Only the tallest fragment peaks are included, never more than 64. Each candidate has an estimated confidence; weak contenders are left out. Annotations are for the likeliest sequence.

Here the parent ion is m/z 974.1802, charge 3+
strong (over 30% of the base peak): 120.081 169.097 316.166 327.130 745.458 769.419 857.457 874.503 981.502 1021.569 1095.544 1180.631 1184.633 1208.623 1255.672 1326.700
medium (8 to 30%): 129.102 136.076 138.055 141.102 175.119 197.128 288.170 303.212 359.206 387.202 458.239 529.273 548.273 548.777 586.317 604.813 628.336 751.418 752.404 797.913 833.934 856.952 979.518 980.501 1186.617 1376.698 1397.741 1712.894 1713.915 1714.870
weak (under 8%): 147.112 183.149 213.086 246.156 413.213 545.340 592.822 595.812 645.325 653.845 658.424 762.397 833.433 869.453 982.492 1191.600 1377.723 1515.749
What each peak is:
175.119	y1
303.212	y2
545.340	y4
658.424	y5
745.458	y6
874.503	y7
1021.569	y8
1184.633	y9
592.822	y9^2
1255.672	y10
628.336	y10^2
1326.700	y11
1397.741	y12
1712.894	y15
856.952	y15^2
769.419	b6
981.502	b8
1095.544	b9
548.273	b9^2
1208.623	b10
604.813	b10^2
1376.698	b12
762.397	b13^2
797.913	b14^2
833.433	b15^2
751.418	b6-H2O
752.404	b6-NH3
1191.600	b10-NH3
595.812	b10-H2O^2
1180.631	a10
141.102	internal-PA-CO
169.097	internal-PA
213.086	internal-PD
316.166	internal-PAF
327.130	internal-PDN
387.202	internal-PAFA
458.239	internal-PAFAA
529.273	internal-PAFAAA
120.081	F immonium
136.076	Y immonium
548.777	b9^2 isotope
833.934	b15^2 isotope
857.457	y15^2 isotope
Candidate: EILREQPDNIPAFAAAYFESLLEKR (confidence 0.99)
Mods: none; Calculated monoisotopic mass: 2919.5131 Da; Error: +2.0 ppm; Backbone bonds with an ion: 16 of 24; Order not fixed by the main ion series: E1-Q6, P7-D8, P11-A12, L22-E23

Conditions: Material from Homo sapiens was analysed. The sample: material: ejaculated spermatozoa. The digestion used trypsin. The method of fragmentation was HCD.